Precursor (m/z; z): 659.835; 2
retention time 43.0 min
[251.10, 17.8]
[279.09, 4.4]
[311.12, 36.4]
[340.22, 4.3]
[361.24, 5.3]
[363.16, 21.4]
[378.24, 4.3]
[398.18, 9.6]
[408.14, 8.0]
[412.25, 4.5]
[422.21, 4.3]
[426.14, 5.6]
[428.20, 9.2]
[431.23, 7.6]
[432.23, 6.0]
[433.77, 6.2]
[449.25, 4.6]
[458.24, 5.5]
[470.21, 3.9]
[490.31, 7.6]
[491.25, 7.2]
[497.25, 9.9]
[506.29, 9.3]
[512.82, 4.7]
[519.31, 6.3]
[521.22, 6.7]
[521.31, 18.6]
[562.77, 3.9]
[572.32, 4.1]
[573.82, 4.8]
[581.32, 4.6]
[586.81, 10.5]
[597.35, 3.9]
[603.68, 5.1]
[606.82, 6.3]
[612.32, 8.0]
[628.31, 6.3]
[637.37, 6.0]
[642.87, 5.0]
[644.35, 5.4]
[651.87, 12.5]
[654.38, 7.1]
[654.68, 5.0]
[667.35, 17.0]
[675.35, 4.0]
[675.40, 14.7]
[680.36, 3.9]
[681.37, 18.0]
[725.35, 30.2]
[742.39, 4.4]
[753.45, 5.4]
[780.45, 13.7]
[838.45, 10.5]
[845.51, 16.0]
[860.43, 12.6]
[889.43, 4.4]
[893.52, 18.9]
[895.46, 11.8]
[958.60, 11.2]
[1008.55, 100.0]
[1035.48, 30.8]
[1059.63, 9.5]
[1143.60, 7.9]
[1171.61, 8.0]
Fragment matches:
| m/z | ion |
|---|---|
| 311.12 | y2 +YE |
| 426.14 | y3 +D |
| 1035.48 | y8 |
| 681.37 | b6 |
| 780.45 | b7 +V |
| 893.52 | b8 +L |
| 1008.55 | b9 +D |
| 1171.61 | b10 +Y |
| 408.14 | y3-H2O |
| 521.22 | y4-H2O |
| 398.18 | internal PHY |
| 491.25 | internal YVLD |
| 497.25 | internal PHYV |
Leading candidate: IGIPHYVLDYE
Confidence: 0.99
Modifications: none; Formula: C63H91N13O18; Monoisotopic mass: 1317.6605 Da; Bond coverage: 6 of 10; Protein: tRNA-specific 2-thiouridylase MnmA (mnmA, P58074); Protein positions: 73-83; Observed mass: 1317.655 Da; Termini: one end was not made by the enzyme

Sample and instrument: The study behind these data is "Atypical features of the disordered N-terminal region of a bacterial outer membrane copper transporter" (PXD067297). organism=Caulobacter vibrioides NA1000. Recorded for this sample: strain: NA1000; medium: PYE. The protein sample was treated with trypsin for digestion. The instrument used was timsTOF Pro.